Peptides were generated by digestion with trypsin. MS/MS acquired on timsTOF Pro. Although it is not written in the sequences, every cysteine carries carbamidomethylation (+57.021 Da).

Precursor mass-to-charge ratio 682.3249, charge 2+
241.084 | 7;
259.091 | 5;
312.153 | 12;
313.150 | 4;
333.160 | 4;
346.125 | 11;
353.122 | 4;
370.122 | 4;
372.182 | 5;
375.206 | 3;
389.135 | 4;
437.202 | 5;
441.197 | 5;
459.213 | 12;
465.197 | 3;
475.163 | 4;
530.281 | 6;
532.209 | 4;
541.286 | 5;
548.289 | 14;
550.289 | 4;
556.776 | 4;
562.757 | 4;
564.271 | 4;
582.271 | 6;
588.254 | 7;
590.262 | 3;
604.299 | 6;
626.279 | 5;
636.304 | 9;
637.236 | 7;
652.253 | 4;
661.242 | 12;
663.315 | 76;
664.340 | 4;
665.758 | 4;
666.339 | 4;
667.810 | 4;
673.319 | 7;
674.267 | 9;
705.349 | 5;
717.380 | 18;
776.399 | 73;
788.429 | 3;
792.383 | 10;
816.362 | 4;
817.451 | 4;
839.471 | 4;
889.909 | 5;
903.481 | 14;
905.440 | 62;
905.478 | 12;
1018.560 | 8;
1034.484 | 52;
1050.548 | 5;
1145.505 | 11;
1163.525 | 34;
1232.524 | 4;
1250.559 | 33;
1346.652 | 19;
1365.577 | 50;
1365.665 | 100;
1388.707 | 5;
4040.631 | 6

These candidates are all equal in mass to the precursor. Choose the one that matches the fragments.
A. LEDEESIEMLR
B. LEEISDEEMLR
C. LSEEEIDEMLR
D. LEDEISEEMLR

Choose C, LSEEEIDEMLR.

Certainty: almost certain, 99%
Explained peaks: 241.084 -> internal EE-H2O, 259.091 -> internal EE, 312.153 -> b3-H2O, 346.125 -> internal SEE, 441.197 -> b4-H2O, 459.213 -> b4, 530.281 -> y4-H2O, 548.289 -> y4, 582.271 -> y9++, 588.254 -> b5, 663.315 -> y5, 673.319 -> precursor-H2O++, 776.399 -> y6, 816.362 -> b7, 905.440 -> y7, 1034.484 -> y8, 1145.505 -> y9-H2O, 1163.525 -> y9, 1250.559 -> y10